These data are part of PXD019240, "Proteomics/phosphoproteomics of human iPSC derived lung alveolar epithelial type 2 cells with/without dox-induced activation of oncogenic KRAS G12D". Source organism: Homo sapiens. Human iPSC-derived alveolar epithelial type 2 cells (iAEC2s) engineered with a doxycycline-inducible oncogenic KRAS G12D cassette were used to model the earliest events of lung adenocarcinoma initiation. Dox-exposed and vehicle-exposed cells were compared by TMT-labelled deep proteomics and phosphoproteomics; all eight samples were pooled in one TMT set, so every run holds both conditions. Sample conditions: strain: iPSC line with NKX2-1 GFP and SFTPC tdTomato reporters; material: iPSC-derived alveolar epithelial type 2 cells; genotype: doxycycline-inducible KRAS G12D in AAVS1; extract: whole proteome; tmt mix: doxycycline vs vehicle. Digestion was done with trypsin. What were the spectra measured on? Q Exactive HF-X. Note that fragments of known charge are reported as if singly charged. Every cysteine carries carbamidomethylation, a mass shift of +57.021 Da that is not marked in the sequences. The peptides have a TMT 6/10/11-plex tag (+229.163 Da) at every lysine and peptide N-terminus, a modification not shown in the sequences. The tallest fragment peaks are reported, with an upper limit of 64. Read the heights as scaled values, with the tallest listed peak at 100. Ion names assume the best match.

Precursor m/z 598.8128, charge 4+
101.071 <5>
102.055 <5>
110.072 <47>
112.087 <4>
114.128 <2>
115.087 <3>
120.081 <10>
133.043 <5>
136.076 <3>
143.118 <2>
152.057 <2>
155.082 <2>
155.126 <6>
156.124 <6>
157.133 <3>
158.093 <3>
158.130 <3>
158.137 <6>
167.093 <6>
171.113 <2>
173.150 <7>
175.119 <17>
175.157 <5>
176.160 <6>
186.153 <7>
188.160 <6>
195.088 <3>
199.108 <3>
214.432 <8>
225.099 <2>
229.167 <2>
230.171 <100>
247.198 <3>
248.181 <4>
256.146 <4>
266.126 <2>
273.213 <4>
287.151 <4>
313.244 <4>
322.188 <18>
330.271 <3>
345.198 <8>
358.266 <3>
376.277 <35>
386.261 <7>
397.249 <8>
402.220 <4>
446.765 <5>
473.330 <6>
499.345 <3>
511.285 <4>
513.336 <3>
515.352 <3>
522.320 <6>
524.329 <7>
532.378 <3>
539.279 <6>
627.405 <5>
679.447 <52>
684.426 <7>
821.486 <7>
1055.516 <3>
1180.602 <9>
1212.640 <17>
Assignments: y(1) +K = 376.277, y(2) +R = 532.378, y(3) +F = 679.447, y(7) = 1180.602, b(1) +D = 345.198, b(2) +G = 402.220, b(3) +H = 539.279, b(7) = 1212.640, y(1)-H2O = 358.266, y(2)-NH3 = 515.352, a(3) = 511.285, immonium E = 102.055, immonium H = 110.072, immonium R-NH3 = 112.087, immonium F = 120.081, immonium C(cam) = 133.043, intact tag = 230.171
Leading candidate: DGHSKNDCPEDFRK (99%)
Calculated monoisotopic mass: 2391.2210 Da
Error: +0.5 ppm
Cleavages seen: 7 of 13
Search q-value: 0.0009
Protein: Terminal uridylyltransferase 4 (TUT4, Q5TAX3)
Residues: 921-934
Organism: Homo sapiens
Observed mass: 2391.222 Da